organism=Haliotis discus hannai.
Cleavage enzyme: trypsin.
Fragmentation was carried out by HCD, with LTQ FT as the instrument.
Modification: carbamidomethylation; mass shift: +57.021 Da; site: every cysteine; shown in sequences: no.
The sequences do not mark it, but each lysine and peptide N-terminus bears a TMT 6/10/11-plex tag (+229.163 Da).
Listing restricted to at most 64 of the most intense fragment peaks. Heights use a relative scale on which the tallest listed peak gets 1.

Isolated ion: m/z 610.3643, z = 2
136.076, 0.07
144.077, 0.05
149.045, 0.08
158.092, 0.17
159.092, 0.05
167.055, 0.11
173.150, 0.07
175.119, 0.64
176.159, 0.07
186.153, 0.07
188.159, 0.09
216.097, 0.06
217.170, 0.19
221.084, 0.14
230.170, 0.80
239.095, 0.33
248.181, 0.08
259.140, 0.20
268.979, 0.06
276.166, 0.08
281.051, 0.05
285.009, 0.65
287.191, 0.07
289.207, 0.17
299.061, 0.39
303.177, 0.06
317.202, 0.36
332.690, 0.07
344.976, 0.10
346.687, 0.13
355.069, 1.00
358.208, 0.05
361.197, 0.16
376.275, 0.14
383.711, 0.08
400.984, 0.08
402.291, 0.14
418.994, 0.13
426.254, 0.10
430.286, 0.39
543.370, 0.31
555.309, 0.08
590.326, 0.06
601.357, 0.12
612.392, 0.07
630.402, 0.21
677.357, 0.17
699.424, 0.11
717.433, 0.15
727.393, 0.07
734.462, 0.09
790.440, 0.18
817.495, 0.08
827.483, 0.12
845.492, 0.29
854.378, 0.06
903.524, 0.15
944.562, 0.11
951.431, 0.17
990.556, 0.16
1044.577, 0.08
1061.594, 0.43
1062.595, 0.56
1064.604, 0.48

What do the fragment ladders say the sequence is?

A neutral mass of 1218.714 Da follows from the precursor at m/z 610.3643 with charge 2+.

Series: y; read from: C-terminus; start: water plus a proton (19.018):
y1 175.119: +156.101 = R
y2 276.166: +101.047 = T
y? 590.326: +314.160 = a gap, left open
y? 677.357: +87.031 = S
y? 790.440: +113.083 = L/I
y? 903.524: +113.084 = L/I
The last y ion falls 316.20 short of MH+, which corresponds to S with the terminal +229.16

Stepping through the b ions from the N-terminus, beginning from a proton (1.007):
b1 317.202: +316.195 = S with the terminal +229.16
b2 430.286: +113.084 = L/I
b3 543.370: +113.084 = L/I
b4 630.402: +87.032 = S
b5 717.433: +87.031 = S
b6 845.492: +128.059 = Q
b7 944.562: +99.070 = V
From the end of the b ladder to the whole peptide (MH+, less water): 257.15 = maybe R + T; order not shown

Peptide matched to the spectrum: SIISSQVTR, computed mass 1218.713 Da. These steps cannot tell L from I.

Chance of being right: 99%
Peak labels:
158.092	y1-NH3
175.119	y1
230.170	cleaved tag
259.140	y2-NH3
276.166	y2
289.207	a1
317.202	b1
358.208	y3-NH3
402.291	a2
430.286	b2
543.370	b3
590.326	y5
601.357	precursor-H2O^2
612.392	b4-H2O
630.402	b4
677.357	y6
699.424	b5-H2O
717.433	b5
790.440	y7
817.495	a6
827.483	b6-H2O
845.492	b6
903.524	y8
944.562	b7